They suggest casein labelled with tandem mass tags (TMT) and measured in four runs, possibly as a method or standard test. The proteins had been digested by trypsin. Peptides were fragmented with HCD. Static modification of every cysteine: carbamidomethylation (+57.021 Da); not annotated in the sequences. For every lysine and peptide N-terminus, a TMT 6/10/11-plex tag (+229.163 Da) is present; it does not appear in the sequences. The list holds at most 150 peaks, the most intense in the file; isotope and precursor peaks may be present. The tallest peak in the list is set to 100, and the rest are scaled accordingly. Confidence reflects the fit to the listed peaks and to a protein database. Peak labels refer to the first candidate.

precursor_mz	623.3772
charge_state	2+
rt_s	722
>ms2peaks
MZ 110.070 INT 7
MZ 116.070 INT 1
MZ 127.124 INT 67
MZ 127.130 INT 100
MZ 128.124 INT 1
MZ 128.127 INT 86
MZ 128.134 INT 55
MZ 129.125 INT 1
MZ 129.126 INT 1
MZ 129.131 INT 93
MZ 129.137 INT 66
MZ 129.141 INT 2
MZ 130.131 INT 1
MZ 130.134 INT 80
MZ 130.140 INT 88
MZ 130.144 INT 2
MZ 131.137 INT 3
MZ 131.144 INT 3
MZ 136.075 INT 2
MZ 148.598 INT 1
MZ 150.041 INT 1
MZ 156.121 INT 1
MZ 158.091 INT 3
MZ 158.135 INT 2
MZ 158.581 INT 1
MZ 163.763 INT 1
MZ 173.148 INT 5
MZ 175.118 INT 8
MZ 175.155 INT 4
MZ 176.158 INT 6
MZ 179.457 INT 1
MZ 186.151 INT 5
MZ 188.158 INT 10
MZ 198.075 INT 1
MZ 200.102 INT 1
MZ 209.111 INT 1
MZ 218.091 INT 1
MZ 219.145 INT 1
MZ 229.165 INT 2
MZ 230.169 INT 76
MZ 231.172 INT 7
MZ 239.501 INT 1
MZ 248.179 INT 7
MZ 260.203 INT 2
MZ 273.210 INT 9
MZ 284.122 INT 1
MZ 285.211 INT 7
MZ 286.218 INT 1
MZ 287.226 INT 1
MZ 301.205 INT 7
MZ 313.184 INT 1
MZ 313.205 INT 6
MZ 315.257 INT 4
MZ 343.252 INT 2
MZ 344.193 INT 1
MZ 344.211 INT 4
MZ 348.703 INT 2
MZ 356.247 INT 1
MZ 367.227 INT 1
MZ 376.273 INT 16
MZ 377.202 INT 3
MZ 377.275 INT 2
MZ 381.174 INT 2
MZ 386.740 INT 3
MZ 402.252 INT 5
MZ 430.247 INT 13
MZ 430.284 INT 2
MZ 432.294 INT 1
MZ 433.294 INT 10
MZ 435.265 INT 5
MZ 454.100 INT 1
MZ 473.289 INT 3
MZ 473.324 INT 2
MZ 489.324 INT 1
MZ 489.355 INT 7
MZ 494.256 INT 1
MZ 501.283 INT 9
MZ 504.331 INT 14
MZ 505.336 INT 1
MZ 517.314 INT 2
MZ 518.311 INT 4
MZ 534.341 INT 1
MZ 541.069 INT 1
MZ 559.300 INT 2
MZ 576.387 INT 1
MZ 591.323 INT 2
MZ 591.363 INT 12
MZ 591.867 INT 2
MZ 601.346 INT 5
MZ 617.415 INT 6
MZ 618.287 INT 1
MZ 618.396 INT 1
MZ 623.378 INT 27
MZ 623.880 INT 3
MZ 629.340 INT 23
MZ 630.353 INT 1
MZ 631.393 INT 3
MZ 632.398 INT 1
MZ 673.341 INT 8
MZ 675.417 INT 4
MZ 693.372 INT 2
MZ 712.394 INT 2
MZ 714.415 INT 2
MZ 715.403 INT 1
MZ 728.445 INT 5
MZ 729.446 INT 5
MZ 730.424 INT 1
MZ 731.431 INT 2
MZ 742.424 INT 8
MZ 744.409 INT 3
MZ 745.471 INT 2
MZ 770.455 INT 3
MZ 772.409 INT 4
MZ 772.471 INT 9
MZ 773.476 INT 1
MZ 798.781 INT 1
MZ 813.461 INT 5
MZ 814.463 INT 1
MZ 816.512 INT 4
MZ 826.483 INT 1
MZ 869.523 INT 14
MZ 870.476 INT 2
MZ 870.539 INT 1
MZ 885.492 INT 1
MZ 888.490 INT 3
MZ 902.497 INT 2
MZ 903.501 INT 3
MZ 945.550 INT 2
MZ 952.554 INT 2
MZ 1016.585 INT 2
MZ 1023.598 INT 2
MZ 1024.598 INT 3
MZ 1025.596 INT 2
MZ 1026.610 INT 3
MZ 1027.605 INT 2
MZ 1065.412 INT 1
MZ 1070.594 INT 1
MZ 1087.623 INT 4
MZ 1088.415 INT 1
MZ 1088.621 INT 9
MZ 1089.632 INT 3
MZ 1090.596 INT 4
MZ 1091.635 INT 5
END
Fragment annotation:
127.12  reporter
127.13  reporter
128.12  reporter
128.13  reporter
128.13  reporter
129.13  reporter
129.13  reporter
129.13  reporter
129.14  reporter
129.14  reporter
130.13  reporter
130.13  reporter
130.14  reporter
130.14  reporter
131.14  reporter
131.14  reporter
230.17  cleaved tag
231.17  cleaved tag 13C
273.21  a1
301.21  b1
313.18  int. AQI
376.27  y1
377.28  y1 13C
402.25  a2
430.25  b2
433.29  y2
473.29  a3
501.28  b3
504.33  y3
505.34  y3 13C
601.35  a4
617.42  y4
623.38  parent++
623.88  parent++ 13C
629.34  b4
728.45  y5-NH3
729.45  y5-NH3 13C
742.42  b5
745.47  y5
813.46  b6
814.46  b6 13C
816.51  y6
870.48  b7
945.55  y7
Proposed peptide: AEAQIAGK
Conf.: 99%
Modifications: only the fixed ones
Molecular formula: C49[13C]8H98N12[15N]2O16
Monoisotopic mass: 1244.7494 Da
Precursor mass error: -7.7 ppm
Explained intensity: 76%
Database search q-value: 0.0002
Precursor neutral mass: 1244.740 Da
Order not shown by the fragments: none